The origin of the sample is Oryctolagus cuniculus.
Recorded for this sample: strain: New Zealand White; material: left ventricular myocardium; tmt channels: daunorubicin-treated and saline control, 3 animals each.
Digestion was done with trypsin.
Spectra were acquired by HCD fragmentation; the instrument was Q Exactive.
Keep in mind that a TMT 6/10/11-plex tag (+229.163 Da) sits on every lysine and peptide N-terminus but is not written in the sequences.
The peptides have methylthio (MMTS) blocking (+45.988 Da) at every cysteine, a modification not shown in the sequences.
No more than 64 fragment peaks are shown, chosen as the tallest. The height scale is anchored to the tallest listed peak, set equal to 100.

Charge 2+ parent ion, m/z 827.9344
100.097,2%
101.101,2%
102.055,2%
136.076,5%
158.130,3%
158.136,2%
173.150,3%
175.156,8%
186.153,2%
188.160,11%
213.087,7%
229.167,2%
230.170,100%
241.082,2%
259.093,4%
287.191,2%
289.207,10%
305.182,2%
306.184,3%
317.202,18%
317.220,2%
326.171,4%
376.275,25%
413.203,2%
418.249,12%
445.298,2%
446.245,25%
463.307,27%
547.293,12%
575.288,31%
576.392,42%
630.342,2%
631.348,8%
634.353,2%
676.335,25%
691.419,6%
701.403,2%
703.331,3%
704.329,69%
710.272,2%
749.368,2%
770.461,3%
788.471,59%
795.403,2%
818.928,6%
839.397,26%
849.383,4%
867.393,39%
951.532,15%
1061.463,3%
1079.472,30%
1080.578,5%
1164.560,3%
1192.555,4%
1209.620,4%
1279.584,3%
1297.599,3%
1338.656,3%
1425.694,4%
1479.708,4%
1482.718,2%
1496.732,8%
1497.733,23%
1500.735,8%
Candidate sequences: {"SEEEYPDLSK": "99%"}
Modifications: only the fixed ones
Calculated mass: 1653.8503 Da
Error: +2.4 ppm
Explained intensity: 84%
Backbone bonds with an ion: 9 of 9
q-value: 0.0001
From protein: Creatine kinase M-type (CKM, P00563)
Location: 16-25
Measured neutral mass: 1653.854 Da
Peak assignments:
102.055 imm(E)
136.076 imm(Y)
213.087 int(PD)
230.170 intact tag
241.082 int(EE-H2O)
259.093 int(EE)
289.207 a1
317.202 b1
326.171 int(PDL)
376.275 y1
413.203 int(PDLS)
418.249 a2
445.298 y2-H2O
446.245 b2
463.307 y2
547.293 a3
575.288 b3
576.392 y3
676.335 a4
691.419 y4
704.329 b4
770.461 y5-H2O
788.471 y5
818.928 p-H2O++
839.397 a5
849.383 b5-H2O
867.393 b5
951.532 y6
1061.463 b7-H2O
1079.472 b7
1080.578 y7
1164.560 a8
1192.555 b8
1209.620 y8
1279.584 b9
1338.656 y9